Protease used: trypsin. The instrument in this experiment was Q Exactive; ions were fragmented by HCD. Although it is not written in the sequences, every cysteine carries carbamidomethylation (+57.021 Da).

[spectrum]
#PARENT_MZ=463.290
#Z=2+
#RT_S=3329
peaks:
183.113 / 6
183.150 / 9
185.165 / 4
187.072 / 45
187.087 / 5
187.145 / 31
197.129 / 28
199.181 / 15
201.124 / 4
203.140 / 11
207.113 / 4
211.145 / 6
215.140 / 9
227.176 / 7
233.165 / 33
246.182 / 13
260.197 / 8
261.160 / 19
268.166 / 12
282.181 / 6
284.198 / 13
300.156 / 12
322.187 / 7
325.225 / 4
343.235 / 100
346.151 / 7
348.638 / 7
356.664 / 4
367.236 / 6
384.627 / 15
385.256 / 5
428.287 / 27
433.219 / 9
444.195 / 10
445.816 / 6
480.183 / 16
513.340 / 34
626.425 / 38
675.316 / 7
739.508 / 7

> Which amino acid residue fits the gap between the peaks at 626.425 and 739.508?
The spacing of 113.083 matches leucine or isoleucine (L/I), whose residue mass is 113.084.

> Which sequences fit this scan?
DALLGLPVK (confident)

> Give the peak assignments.
183.150 internal-LP-CO
187.072 b2
197.129 internal-PV
199.181 internal-LL-CO
211.145 internal-LP
227.176 internal-LL
246.182 y2
268.166 internal-GLP
284.198 internal-LLG
300.156 b3
325.225 y3-H2O
343.235 y3
367.236 internal-GLPV
513.340 y5
626.425 y6
739.508 y7

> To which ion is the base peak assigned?
m/z 343.235 is labelled y3, which refers to the last 3 residues (PVK), charge 1+.

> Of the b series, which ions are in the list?
b2 and b3.

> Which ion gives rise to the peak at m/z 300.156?
What appears at m/z 300.156 is b3, namely the first 3 residues (DAL), charge 1+.